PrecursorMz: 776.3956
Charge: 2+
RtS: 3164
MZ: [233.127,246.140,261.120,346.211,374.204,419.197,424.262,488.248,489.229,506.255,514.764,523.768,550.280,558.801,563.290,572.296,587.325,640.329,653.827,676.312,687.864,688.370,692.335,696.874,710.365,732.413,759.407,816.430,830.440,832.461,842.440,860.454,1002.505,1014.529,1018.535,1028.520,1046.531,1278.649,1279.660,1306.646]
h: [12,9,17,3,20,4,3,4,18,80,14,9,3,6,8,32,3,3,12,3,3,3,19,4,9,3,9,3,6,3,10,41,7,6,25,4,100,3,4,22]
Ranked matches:
* RPGIYTATWPYLN: firm, 99%
Mods: none; Formula: C74H106N18O19; Calculated monoisotopic mass: 1550.7882 Da; Mass error: -7.4 ppm; Bonds covered: 9 of 12; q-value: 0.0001; Measured neutral mass: 1550.777 Da; Termini: one end was not made by the enzyme; Order taken from the database: R1-I4
Identified fragments:
246.140,y_2
506.255,y_4
692.335,y_5
424.262,b_4
587.325,b_5
688.370,b_6
759.407,b_7
860.454,b_8
1046.531,b_9
523.768,b_9++
572.296,b_10++
1306.646,b_11
653.827,b_11++
710.365,b_12++
488.248,y_4-H2O
489.229,y_4-NH3
842.440,b_8-H2O
1028.520,b_9-H2O
514.764,b_9-H2O++
563.290,b_10-H2O++
832.461,a_8
1018.535,a_9
1278.649,a_11
233.127,int(PY-CO)
261.120,int(PY)
374.204,int(PYL)
1279.660,a_11 isotope

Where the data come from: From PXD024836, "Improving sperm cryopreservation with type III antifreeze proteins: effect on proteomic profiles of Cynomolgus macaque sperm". Experimental condition: organism: Macaca fascicularis; material: sperm. Enzymatic digestion was performed using trypsin. What were the spectra measured on? timsTOF Pro.